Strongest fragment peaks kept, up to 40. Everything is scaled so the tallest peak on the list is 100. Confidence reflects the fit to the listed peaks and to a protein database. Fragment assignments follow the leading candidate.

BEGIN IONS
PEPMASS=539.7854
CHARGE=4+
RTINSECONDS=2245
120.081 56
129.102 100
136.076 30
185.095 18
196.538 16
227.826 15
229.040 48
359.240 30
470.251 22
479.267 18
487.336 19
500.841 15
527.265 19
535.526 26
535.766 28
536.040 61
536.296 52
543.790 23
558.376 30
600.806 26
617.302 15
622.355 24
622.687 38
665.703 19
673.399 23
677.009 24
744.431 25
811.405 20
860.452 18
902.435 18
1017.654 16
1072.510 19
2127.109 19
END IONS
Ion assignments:
- 359.240: y3 +ALR
- 487.336: y4 +K
- 558.376: y5 +A
- 673.399: y6 +D
- 744.431: y7 +A
- 470.251: b9^2
- 543.790: b10^2 +F
- 600.806: b11^2 +N
- 527.265: y10-NH3^2
- 622.355: b6-NH3
- 535.526: parent-NH3^4
- 120.081: F immonium
Call: KGTVRPANDFNPDADAKALR
Posterior probability: 90%
Also possible: nothing close
PTMs: none; Formula: C92H150N30O30; Monoisotopic mass: 2155.1134 Da; Explained intensity: 35%; Cleavages seen: 8 of 19; From protein: Annexin A6 (ANXA6, P08133)

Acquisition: The sample was sourced from Homo sapiens. Recorded for this sample: material: frontal cortex; clinical group: Alzheimer's disease. The protease used was Lys-N. For these measurements the instrument was Orbitrap Eclipse and fragmentation was done by HCD.